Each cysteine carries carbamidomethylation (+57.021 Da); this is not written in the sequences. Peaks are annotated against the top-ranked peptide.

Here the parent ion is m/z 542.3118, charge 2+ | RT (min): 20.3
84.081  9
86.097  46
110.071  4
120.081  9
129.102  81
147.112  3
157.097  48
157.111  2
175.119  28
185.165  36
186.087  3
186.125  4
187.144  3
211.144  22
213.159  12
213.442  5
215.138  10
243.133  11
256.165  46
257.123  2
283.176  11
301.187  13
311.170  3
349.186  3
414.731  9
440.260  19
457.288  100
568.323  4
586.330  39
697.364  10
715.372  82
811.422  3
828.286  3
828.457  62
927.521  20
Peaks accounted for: 175.119 y1 +R; 457.288 y4 +PGK; 586.330 y5 +E; 715.372 y6 +E; 828.457 y7 +I; 414.731 y7²⁺; 927.521 y8 +V; 157.097 b2 +GV; 256.165 b3 +V; 440.260 y4-NH3; 568.323 y5-H2O; 697.364 y6-H2O; 349.186 y6-H2O²⁺; 129.102 a2; 185.165 int VI-CO; 186.125 int GK; 213.159 int VI; 215.138 int IE-CO; 243.133 int IE; 283.176 int PGK; 84.081 immonium K-NH3; 86.097 immonium L/I
Likeliest peptide: GVVIEEPGKR
Match probability: 0.99
PTMs: none
Theoretical neutral mass: 1082.6084 Da
Precursor mass error: +0.6 ppm
Matched intensity: 90%
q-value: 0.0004
Residues the ladder does not order: G1-V2, P7-K9

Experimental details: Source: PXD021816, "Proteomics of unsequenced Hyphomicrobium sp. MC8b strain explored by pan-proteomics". Sample source (organism): Hyphomicrobium sp. MC8b. Conditions of this sample: strain: MC8b; material: cells; medium: mineral minimal medium; time: exponential phase; genome: PRJEB40967. Digestion enzyme: trypsin. Recorded on Q Exactive HF.